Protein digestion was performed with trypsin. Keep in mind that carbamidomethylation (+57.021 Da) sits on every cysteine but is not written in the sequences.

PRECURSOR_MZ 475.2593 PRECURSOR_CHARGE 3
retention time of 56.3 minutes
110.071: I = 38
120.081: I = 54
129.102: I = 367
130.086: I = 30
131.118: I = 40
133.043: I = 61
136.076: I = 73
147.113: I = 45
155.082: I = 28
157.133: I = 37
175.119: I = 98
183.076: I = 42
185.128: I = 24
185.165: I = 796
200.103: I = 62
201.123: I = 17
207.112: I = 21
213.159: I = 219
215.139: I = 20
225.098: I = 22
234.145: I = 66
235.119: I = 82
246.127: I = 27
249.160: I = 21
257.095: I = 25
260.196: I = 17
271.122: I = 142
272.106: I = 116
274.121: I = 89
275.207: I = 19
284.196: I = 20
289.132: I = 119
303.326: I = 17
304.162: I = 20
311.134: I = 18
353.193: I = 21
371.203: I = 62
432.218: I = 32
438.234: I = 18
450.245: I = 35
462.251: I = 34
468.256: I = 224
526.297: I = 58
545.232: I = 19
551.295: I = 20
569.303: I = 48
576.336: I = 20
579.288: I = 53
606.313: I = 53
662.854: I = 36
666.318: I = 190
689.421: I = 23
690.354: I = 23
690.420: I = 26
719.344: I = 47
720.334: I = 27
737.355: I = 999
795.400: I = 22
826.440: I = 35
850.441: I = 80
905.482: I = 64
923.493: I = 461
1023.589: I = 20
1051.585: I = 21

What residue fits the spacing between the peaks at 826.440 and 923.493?
They sit 97.053 apart, and that matches proline (P) (residue mass 97.053).

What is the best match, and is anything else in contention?
VLCKPGSITPHSK - probable

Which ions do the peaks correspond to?
y1: 147.113
y2: 234.145
y3: 371.203
y4: 468.256
y5: 569.303
y8: 826.440
y9: 923.493
y9 2+: 462.251
y10: 1051.585
y10 2+: 526.297
y11 2+: 606.313
y12 2+: 662.854
b2: 213.159
y1-H2O: 129.102
y1-NH3: 130.086
y3-H2O: 353.193
y4-H2O: 450.245
y5-H2O: 551.295
y9-H2O: 905.482
a2: 185.165
internal PG: 155.082
internal SI: 201.123
internal IT: 215.139
internal HS: 225.098
internal PH: 235.119
internal LC-CO: 246.127
internal LC: 274.121
internal CK: 289.132
imm H: 110.071
imm C(cam): 133.043